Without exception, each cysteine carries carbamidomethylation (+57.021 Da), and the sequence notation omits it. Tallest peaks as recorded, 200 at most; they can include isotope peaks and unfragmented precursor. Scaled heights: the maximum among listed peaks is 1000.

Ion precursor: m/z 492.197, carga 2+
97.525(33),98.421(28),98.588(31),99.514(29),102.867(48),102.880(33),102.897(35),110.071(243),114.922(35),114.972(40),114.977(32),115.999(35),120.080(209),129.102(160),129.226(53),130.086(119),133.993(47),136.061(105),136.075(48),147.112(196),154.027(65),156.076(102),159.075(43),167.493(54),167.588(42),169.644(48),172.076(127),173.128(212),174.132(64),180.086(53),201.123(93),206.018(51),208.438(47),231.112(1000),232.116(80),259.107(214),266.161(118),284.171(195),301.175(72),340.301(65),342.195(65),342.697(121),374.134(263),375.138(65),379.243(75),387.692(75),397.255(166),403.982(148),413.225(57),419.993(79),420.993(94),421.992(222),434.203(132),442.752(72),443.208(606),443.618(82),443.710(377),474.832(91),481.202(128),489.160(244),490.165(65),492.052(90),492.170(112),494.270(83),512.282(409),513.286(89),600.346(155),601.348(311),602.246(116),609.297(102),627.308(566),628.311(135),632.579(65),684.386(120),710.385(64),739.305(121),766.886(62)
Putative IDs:
* [+42.0106]-S[+79.9663]FDDLHK [confident, 99%]
Explained intensity: 51%
Explained peaks: 147.112 y1, 284.171 y2, 397.255 y3, 512.282 y4, 627.308 y5, 387.692 y6^2, 129.102 y1-H2O, 130.086 y1-NH3, 266.161 y2-H2O, 379.243 y3-H2O, 494.270 y4-H2O, 609.297 y5-H2O, 259.107 b2-H3PO4, 374.134 b3-H3PO4, 489.160 b4-H3PO4, 602.246 b5-H3PO4, 739.305 b6-H3PO4, 443.208 prec-H3PO4^2, 481.202 int DDLH, 110.071 H immonium, 120.080 F immonium, 375.138 b3-H3PO4 isotope, 443.710 prec-H3PO4^2 isotope, 490.165 b4-H3PO4 isotope, 513.286 y4 isotope, 628.311 y5 isotope

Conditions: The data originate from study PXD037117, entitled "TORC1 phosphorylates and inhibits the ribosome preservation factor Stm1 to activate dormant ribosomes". Species in the dataset: Saccharomyces cerevisiae and Homo sapiens. Sample conditions: extract: phosphopeptides (Fe(III)-IMAC enrichment). Tandem mass spectra were obtained on Orbitrap Fusion Lumos.